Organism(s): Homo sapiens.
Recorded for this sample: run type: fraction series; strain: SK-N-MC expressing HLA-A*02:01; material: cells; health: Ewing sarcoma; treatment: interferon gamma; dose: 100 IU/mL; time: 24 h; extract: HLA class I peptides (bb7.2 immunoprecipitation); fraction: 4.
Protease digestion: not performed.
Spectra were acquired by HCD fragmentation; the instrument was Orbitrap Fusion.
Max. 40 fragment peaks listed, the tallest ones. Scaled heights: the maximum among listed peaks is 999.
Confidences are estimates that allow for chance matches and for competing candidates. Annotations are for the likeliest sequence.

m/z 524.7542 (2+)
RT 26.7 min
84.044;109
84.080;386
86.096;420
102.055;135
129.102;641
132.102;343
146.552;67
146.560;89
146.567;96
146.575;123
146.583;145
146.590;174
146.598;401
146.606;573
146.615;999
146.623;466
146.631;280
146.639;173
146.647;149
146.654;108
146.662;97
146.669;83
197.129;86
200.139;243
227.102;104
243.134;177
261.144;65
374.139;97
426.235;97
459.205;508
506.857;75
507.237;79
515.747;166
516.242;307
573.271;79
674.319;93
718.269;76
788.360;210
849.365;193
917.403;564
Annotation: [(84.044, "imm(E-H2O)"), (84.080, "imm(K-NH3)"), (86.096, "imm(L/I)"), (102.055, "imm(E)"), (132.102, "y1"), (200.139, "b2"), (243.134, "y2-H2O"), (261.144, "y2"), (374.139, "internal PEM[+15.9949]"), (426.235, "b4"), (459.205, "b8²⁺"), (515.747, "precursor-H2O²⁺"), (516.242, "precursor-NH3²⁺"), (573.271, "b5"), (674.319, "b6"), (718.269, "internal PEM[+15.9949]TNE"), (788.360, "b7"), (849.365, "y7"), (917.403, "b8")]
Likeliest peptide: KAPEM[+15.9949]TNEL (confidence 99%)
Chemical formula: C43H73N11O17S
Monoisotopic mass: 1047.4907 Da
Intensity explained: 46%
Backbone bonds with an ion: 6 of 8
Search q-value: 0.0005
Protein: Deoxynucleotidyltransferase terminal-interacting protein 2 (DNTTIP2, Q5QJE6)
Measured neutral mass: 1047.494 Da
Order not shown by the fragments: K1-A2, P3-E4